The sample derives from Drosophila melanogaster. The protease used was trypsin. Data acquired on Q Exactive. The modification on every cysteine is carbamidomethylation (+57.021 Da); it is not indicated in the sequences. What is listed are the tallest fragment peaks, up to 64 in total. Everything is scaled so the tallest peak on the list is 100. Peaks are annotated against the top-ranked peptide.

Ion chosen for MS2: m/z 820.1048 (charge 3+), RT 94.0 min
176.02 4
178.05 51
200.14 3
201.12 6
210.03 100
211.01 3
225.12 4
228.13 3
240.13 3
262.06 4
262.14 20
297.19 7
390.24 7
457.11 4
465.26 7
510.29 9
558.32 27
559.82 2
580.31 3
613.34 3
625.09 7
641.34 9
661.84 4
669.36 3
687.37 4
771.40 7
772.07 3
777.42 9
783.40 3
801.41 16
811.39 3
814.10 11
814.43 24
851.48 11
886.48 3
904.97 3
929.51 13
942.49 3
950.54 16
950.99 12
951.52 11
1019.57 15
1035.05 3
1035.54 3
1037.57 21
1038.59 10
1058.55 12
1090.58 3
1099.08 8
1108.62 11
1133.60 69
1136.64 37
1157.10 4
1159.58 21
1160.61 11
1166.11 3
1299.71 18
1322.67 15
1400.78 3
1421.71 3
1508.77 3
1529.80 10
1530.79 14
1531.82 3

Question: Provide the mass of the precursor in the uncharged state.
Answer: The neutral mass is 2457.293 Da, from (m/z − 1.00728) × 3.

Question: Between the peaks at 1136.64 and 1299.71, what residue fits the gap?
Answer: It works out to 163.07, which fits tyrosine (Y) (residue mass 163.06).

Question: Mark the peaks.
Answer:
- 262.14: y2
- 390.24: y3
- 558.32: y5
- 687.37: y6
- 801.41: y7
- 929.51: y8
- 465.26: y8++
- 1058.55: y9
- 1159.58: y10
- 580.31: y10++
- 1322.67: y11
- 661.84: y11++
- 1421.71: y12
- 1508.77: y13
- 641.34: b6
- 851.48: b8
- 950.54: b9
- 1037.57: b10
- 1136.64: b11
- 1299.71: b12
- 1400.78: b13
- 1529.80: b14
- 886.48: b16++
- 950.99: b17++
- 1035.05: b19++
- 1099.08: b20++
- 669.36: y6-H2O
- 783.40: y7-H2O
- 225.12: b2-H2O
- 1019.57: b10-H2O
- 510.29: b10-H2O++
- 559.82: b11-H2O++
- 942.49: b17-NH3++
- 1090.58: b20-NH3++
- 613.34: a6
- 814.10: precursor-H2O+++
- 814.43: precursor-NH3+++
- 200.14: int. AK
- 297.19: int. PAK

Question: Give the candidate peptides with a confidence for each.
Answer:
#1 (ac)-SLGNARPLVSVYTEKNEPAKDK (confidence 0.99)

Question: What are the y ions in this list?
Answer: y2, y3, y5, y6, y7, y8, y9, y10, y11, y12 and y13.